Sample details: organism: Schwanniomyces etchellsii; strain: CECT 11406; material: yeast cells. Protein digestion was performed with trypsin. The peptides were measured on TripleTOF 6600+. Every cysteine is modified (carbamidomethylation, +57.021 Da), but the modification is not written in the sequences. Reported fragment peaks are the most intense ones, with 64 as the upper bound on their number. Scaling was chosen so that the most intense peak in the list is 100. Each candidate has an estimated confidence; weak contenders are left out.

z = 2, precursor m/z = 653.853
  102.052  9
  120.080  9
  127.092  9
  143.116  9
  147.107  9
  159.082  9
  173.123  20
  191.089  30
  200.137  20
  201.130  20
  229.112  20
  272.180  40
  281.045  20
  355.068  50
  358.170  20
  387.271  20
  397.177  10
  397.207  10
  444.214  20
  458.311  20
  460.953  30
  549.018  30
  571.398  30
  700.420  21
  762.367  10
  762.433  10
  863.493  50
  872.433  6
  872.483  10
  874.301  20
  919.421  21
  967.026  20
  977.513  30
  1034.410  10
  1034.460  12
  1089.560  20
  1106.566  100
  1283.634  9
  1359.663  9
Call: SIENYEIALVR
Probability: 99%
Runners-up: none in contention
PTMs: none | Chemical formula: C58H95N15O19 | Calculated monoisotopic mass: 1305.6929 Da | Explained intensity: 32% | Backbone bonds with an ion: 5 of 10 | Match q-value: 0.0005 | Order taken from the database: S1-I2, E3-N4, Y5-E6, L9-R11
Interpreted peaks:
  102.052  9 <unassigned>
  120.080  9 <unassigned>
  127.092  9 <unassigned>
  143.116  9 <unassigned>
  147.107  9 <unassigned>
  159.082  9 <unassigned>
  173.123  20 <unassigned>
  191.089  30 <unassigned>
  200.137  20 <unassigned>
  201.130  20 <unassigned>
  229.112  20 <unassigned>
  272.180  40 <unassigned>
  281.045  20 <unassigned>
  355.068  50 <unassigned>
  358.170  20 <unassigned>
  387.271  20 <y3+>
  397.177  10 <unassigned>
  397.207  10 <unassigned>
  444.214  20 <b4+>
  458.311  20 <y4+>
  460.953  30 <unassigned>
  549.018  30 <unassigned>
  571.398  30 <y5+>
  700.420  21 <unassigned>
  762.367  10 <unassigned>
  762.433  10 <unassigned>
  863.493  50 <y7+>
  872.433  6 <unassigned>
  872.483  10 <unassigned>
  874.301  20 <unassigned>
  919.421  21 <unassigned>
  967.026  20 <unassigned>
  977.513  30 <unassigned>
  1034.410  10 <unassigned>
  1034.460  12 <unassigned>
  1089.560  20 <y9-NH3+>
  1106.566  100 <y9+>
  1283.634  9 <unassigned>
  1359.663  9 <unassigned>